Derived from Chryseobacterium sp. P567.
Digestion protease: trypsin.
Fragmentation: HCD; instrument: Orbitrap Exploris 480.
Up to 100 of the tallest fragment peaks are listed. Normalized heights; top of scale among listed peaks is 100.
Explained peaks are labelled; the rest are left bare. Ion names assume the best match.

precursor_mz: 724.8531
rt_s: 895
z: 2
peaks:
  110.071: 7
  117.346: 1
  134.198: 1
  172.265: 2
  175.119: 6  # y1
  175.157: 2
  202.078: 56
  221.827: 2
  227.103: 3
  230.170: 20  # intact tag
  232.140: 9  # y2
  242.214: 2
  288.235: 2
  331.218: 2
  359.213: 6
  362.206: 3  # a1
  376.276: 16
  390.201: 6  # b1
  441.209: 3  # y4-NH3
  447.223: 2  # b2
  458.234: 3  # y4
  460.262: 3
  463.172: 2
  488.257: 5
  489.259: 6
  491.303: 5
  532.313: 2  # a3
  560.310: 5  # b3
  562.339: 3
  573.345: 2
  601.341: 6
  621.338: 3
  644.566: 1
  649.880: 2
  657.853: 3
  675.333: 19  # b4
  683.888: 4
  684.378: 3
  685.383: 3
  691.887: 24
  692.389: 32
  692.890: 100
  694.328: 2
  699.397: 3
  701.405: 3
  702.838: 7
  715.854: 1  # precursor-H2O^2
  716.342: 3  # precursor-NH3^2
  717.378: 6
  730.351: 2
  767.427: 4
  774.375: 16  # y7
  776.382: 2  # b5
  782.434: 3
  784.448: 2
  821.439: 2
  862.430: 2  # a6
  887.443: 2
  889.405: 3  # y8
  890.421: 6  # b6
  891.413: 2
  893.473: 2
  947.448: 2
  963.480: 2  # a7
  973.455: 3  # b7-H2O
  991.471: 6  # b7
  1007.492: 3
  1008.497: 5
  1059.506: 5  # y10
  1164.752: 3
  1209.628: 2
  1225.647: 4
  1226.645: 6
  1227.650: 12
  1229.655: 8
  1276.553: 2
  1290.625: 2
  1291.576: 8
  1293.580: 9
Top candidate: [TMT6plex]-C[Carbamidomethyl]GIDTNTPEGR
Estimated probability: 0.99
Runners-up: none found
Modified residues: a TMT 6/10/11-plex tag on the N-terminus and carbamidomethylation on C1
Chemical formula: C55[13C]4H98N17[15N]O22S
Share of listed intensity explained: 24%
Backbone bonds with an ion: 9 of 10
Neutral mass: 1447.692 Da
Specificity: one end was not made by the enzyme